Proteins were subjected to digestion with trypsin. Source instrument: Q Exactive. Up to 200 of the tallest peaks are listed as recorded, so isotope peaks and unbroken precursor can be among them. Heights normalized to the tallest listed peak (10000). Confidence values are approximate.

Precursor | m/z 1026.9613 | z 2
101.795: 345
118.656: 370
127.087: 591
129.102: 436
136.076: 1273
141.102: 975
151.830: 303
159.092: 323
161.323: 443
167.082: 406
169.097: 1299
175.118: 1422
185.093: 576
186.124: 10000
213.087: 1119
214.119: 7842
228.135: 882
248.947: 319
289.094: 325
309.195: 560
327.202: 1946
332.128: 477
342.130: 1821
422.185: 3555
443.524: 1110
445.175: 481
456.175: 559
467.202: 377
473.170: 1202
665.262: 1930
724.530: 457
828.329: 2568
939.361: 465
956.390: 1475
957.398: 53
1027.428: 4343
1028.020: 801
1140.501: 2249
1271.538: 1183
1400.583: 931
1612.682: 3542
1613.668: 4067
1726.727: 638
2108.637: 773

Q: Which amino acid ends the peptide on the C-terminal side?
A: Arginine [R].

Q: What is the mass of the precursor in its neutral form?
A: By the relation M = (m/z − 1.00728) × 2, M is 2051.908 Da.

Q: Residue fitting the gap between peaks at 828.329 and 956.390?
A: Gap 128.061: glutamine (Q), residue mass 128.059.

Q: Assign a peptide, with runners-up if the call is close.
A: NVINPDEMIAQYGADSC[+57.0215]R
Probability correct: 99%
Next best: n/a

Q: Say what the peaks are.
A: 136.076: imm. Y; 175.118: y1; 185.093: internal-PD-CO; 186.124: a2; 213.087: internal-PD; 214.119: b2; 228.135: internal-IN; 309.195: b3-H2O; 327.202: b3; 342.130: internal-PDE; 422.185: y3; 473.170: internal-PDEM; 665.262: y6; 828.329: y7; 939.361: y8-NH3; 956.390: y8; 957.398: y8 M+1; 1140.501: y10; 1271.538: y11; 1400.583: y12; 1612.682: y14; 1726.727: y15

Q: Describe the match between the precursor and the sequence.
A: Theory gives m/z 1026.9593; the error is then +1.9 ppm.

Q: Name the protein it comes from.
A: Leucine--tRNA ligase (leuS, A0AA87NR26, Treponema medium), residues 635 to 652.

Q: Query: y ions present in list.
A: y1, y3, y6, y7, y8, y10, y11, y12, y14 and y15.

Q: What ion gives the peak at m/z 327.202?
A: Ion: b3. m/z: 327.202. Corresponds to the first 3 residues (NVI), charge 1+.